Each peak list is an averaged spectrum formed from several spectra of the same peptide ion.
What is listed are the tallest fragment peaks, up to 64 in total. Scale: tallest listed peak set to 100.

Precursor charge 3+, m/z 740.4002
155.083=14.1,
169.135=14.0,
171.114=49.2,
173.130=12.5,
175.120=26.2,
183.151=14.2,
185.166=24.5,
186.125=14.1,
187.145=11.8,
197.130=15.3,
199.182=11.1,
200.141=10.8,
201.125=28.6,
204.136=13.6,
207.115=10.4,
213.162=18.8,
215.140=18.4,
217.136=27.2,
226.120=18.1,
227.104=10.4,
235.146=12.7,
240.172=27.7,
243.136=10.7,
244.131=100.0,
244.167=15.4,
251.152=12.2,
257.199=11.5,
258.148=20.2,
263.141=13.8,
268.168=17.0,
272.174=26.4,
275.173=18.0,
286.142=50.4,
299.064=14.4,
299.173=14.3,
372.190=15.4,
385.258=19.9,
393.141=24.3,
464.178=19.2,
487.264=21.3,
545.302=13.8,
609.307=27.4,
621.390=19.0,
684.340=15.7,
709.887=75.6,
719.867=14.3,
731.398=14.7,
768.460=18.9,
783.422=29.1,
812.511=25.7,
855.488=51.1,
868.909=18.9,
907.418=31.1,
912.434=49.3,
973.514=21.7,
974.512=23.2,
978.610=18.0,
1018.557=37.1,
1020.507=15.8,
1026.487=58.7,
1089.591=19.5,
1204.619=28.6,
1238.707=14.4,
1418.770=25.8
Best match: IIEPLSKAYDAYSFHVLPR
P(correct): 98%
Mods: none
Formula: C105H159N25O28
Matched intensity: 22%
Backbone bonds with an ion: 11 of 18
Protein match: Ubiquinone/menaquinone biosynthesis C-methyltransferase UbiE (ubiE, P0A887)
Taxon: Escherichia coli
Peak identities:
| m/z | ion |
|---|---|
| 175.120 | y1 |
| 199.182 | a2 |
| 272.174 | y2 |
| 385.258 | y3 |
| 545.302 | y9 2+ |
| 621.390 | y5 |
| 684.340 | y11 2+ |
| 719.867 | y12 2+ |
| 768.460 | y6 |
| 855.488 | y7 |
| 974.512 | b17 2+ |
| 1018.557 | y8 |
| 1089.591 | y9 |
| 1204.619 | y10 |

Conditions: Taxon: Escherichia coli. Peptides were fragmented with HCD.